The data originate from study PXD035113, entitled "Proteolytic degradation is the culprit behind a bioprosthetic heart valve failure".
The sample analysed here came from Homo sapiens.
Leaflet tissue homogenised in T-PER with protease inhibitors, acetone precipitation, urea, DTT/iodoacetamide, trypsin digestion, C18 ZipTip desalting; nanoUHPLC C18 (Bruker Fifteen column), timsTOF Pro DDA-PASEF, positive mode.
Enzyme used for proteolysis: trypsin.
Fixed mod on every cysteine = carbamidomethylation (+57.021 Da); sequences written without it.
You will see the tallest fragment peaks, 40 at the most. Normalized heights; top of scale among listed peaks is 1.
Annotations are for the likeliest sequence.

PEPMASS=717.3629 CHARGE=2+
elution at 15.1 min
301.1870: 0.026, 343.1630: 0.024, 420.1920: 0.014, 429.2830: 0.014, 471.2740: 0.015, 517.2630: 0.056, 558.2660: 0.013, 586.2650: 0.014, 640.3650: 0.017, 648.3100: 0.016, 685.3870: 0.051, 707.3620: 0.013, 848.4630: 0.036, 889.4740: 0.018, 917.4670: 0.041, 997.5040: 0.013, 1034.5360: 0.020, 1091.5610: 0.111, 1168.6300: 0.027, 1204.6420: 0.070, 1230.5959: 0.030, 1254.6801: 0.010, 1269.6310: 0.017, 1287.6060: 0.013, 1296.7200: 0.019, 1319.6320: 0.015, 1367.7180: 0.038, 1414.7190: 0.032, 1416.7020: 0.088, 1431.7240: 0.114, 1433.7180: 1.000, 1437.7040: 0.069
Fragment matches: y3 at 301.1870; y4 at 429.2830; y6 at 685.3870; y7 at 848.4630; y8 at 1034.5360; y9 at 1091.5610; y10 at 1204.6420; b3 at 343.1630; b5 at 586.2650; b10 at 1230.5959; b11 at 1287.6060; b9-H2O++ at 558.2660; precursor at 1433.7180
Shortlist:
- NDLGWYQQKPGK (99%)
Chemical formula: C65H96N18O19
Precursor error: +0.9 ppm
Share of listed intensity explained: 69%
Backbone bonds with an ion: 9 of 11
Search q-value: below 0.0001